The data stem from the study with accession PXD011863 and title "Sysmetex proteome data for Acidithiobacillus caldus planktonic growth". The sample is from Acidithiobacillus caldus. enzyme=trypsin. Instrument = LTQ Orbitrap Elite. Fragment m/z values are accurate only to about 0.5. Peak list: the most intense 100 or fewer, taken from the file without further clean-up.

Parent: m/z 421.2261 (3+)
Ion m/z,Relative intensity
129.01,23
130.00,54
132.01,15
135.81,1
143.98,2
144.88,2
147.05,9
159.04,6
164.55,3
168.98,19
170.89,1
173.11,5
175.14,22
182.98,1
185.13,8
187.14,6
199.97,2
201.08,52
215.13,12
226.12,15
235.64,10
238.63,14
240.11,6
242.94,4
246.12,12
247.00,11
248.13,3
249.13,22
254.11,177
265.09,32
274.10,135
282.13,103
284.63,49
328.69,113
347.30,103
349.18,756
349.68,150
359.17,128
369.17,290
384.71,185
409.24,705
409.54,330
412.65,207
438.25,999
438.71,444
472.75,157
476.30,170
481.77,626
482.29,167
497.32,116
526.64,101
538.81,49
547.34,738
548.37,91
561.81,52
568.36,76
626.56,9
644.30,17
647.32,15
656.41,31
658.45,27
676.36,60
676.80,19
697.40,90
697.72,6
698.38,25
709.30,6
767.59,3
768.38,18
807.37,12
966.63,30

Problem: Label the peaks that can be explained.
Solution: y3 +SIK = 347.30, y4 +E = 476.30, y5 +A = 547.34, y5^2+ = 274.10, y6 +E = 676.36, y8^2+ +KA = 438.25, y9^2+ +S = 481.77, y1-H2O = 129.01, y6-H2O = 658.45, y9-H2O^2+ = 472.75, b3-H2O = 282.13, b4-H2O = 369.17, b5-H2O = 497.32, b6-H2O = 568.36, b6-H2O^2+ = 284.63, b7-H2O = 697.40, b7-H2O^2+ = 349.18, b8-H2O^2+ = 384.71, a4 or y10^3+ = 359.17, y5 13C = 548.37

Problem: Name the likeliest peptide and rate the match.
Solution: EGISKAEAESIK (99%)

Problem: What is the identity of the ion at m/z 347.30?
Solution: The identity of the m/z 347.30 peak is y3: the last 3 residues (SIK), charge 1+.

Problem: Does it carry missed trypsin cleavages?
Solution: 1, after K5.

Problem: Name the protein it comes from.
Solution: Large ribosomal subunit protein bL12 (rplL, A0A1E7YXN8), residues 105 to 116.

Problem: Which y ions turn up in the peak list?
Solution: y3, y4, y5, y6, y8 and y9.